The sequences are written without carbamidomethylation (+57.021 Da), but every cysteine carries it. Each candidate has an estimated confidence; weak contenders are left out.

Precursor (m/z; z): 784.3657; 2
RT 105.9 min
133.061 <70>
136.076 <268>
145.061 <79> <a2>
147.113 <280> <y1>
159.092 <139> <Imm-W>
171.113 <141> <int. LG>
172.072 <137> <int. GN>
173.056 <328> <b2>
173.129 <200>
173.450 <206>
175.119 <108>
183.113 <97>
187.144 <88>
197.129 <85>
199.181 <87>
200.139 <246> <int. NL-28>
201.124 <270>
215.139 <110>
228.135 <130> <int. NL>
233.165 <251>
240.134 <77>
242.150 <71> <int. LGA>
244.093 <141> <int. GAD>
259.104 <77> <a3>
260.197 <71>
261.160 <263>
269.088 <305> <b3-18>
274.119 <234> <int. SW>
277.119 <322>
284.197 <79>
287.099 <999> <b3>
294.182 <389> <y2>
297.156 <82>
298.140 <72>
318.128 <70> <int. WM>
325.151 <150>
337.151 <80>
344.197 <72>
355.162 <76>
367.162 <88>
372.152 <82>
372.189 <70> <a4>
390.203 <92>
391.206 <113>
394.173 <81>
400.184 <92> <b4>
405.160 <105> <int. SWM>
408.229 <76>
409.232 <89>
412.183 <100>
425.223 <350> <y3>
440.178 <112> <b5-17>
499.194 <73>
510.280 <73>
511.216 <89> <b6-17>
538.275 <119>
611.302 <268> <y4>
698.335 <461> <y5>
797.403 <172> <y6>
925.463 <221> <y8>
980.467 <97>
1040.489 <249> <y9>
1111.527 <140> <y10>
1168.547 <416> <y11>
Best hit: DGNLGADGAVSWMFK
Estimated confidence: 99%
Modifications: none
Chemical formula: C69H102N18O22S
Theoretical neutral mass: 1566.7137 Da
Precursor mass error: +2.0 ppm
Intensity explained: 60%
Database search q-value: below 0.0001
Protein: Probable transcriptional regulatory protein FN1661 (FN1661, Q8RIE0)
Location: 121-135
Organism: Fusobacterium nucleatum

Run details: Biological source: Fusobacterium nucleatum subsp. nucleatum ATCC 23726. Conditions of this sample: strain: ATCC 23726; material: cells; genome: NZ_CP028109.1. Digestion enzyme: trypsin. Tandem mass spectra were obtained on Orbitrap Fusion by means of HCD fragmentation.